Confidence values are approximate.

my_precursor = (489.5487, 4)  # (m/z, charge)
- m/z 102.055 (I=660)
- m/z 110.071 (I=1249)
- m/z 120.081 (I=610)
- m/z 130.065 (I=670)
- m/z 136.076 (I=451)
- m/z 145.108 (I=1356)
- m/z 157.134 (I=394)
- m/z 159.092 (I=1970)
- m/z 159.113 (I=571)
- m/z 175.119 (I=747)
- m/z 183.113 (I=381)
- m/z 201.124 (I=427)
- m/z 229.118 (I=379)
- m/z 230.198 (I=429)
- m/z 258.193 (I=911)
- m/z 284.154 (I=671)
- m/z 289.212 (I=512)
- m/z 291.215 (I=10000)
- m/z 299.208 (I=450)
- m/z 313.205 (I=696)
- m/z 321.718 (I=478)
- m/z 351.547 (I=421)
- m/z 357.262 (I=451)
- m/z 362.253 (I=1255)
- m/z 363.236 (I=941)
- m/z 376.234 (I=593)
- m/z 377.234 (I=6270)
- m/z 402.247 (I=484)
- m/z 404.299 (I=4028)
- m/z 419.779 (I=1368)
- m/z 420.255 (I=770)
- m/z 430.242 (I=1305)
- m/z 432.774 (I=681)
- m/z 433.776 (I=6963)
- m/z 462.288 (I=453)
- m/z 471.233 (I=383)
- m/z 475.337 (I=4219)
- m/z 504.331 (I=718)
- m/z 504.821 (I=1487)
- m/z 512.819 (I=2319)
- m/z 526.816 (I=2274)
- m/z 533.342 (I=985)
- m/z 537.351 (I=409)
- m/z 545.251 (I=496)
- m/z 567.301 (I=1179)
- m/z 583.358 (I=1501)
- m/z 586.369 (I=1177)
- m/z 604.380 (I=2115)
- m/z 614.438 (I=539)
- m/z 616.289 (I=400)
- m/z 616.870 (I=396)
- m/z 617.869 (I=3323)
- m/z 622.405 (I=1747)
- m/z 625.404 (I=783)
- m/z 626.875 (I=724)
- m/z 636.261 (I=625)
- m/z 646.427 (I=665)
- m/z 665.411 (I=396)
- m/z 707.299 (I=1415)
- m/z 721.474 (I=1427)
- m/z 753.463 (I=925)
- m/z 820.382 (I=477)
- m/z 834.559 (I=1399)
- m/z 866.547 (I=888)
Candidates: {"[+144.1021]-K[+144.1021]AHQLWLSVEALK[+144.1021]": "almost certain"}
Formula: C83[13C]9H151N22[15N]3O21; Monoisotopic mass: 1954.1729 Da; Precursor mass error: -3.7 ppm; Intensity explained: 62%; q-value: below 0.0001; Measured neutral mass: 1954.166 Da
Assigned peaks: 291.215 y1 | 433.776 b5^2+ | 377.234 b4^2+ | 475.337 y3 | 404.299 y2 | 617.869 b8-H2O^2+ | 526.816 b6^2+ | 604.380 y4 | 159.092 immonium W | 583.358 b7^2+ | 145.108 intact tag | 110.071 immonium H | 586.369 y4-H2O | 753.463 b4 | 866.547 b5 | 625.404 b3 | 626.875 b8^2+ | 313.205 b3^2+ | 102.055 immonium E | 201.124 int(LS) | 351.547 b6^3+ | 183.113 int(LS-H2O) | 229.118 int(VE)

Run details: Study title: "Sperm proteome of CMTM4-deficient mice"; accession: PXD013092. The sample comes from Mus musculus. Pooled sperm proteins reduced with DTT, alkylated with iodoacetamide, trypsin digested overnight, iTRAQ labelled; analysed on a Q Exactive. Recorded for this sample: material: sperm; itraq mix: Cmtm4 knockout and wild type. Proteolysis: trypsin. Run on Q Exactive.